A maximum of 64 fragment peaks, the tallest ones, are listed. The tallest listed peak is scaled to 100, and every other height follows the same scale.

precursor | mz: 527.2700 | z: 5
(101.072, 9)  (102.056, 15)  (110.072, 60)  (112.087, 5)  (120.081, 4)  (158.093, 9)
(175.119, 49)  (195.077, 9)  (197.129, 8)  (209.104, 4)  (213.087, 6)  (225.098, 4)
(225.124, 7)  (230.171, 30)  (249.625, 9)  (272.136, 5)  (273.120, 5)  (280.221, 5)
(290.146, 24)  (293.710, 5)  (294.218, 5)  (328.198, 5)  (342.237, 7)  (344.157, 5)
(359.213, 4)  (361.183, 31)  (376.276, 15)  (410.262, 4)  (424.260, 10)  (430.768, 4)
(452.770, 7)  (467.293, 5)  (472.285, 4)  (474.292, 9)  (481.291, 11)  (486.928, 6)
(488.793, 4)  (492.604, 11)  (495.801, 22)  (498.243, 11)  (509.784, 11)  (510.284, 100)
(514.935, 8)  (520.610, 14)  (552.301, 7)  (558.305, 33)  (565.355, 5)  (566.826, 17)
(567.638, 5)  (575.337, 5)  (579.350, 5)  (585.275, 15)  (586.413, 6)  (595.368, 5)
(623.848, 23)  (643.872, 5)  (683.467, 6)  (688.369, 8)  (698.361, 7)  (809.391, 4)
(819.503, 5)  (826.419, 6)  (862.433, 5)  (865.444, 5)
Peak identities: 175.119: y1+ | 294.218: b1++ | 424.260: b3++ | 452.770: b4++ | 510.284: b5++ | 566.826: b6++ | 623.848: b7++ | 688.369: b8++ | 158.093: y1-NH3+ | 272.136: y2-NH3+ | 225.098: internal HS | 101.072: Q immonium | 102.056: E immonium | 110.072: H immonium | 112.087: R-NH3 immonium | 230.171: intact tag
Sequence: (+229.16)-K(+229.16)MEGDLNEM(+15.99)EIQLNHSNR (high)
Modified residues: a TMT 6/10/11-plex tag on the N-terminus, a TMT 6/10/11-plex tag on K1 and oxidation on M9
Molecular formula: C103[13C]8H184N30[15N]2O37S2
Calculated mass: 2631.3151 Da
Bonds covered: 8 of 17
Precursor neutral mass: 2631.314 Da
Order not fixed by the main ion series: M2-E3, M9-N17

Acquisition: Origin (species): Mus musculus. Recorded for this sample: material: skeletal muscle. Digestion of the proteins employed trypsin. MS instrument: Q Exactive HF.